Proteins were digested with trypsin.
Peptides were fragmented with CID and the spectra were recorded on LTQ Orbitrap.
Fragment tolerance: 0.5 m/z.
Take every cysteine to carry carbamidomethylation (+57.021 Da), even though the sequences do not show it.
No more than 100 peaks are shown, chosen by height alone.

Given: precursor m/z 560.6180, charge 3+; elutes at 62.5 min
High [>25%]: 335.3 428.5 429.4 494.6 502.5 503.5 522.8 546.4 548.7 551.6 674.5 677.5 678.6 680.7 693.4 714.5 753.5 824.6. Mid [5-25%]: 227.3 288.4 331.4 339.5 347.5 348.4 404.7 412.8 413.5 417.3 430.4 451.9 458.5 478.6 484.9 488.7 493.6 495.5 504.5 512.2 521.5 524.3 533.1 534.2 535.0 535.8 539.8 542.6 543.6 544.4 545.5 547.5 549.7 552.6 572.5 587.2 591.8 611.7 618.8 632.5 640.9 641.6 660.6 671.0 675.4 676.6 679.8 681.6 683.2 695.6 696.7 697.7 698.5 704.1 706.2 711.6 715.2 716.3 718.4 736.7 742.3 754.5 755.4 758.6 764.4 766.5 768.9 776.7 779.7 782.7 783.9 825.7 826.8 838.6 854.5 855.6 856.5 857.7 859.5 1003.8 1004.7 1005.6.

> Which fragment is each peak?
mz,ion
288.4,y2 +LR
417.3,y3 +E
546.4,y4 +E
693.4,y5 +M[Oxidation]
856.5,y6 +Y
502.5,y7(2+) +F
677.5,b6
339.5,b6(2+)
824.6,b7 +F
412.8,b7(2+)
494.6,b8(2+) +Y
632.5,b10(2+) +M[Oxidation]E
753.5,b12(2+) +EL
547.5,y4 iso1
678.6,b6 iso1
825.7,b7 iso1
857.7,y6 iso1

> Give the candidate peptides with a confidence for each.
HIAELIFYM[Oxidation]EELR 99%

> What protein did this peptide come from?
Nck-associated protein 1 (Nckap1, P28660), residues 404 to 416.

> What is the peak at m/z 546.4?
The ion observed at m/z 546.4 is y4. It represents the last 4 residues (EELR), charge 1+.

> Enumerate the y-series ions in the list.
y2, y3, y4, y5, y6 and y7.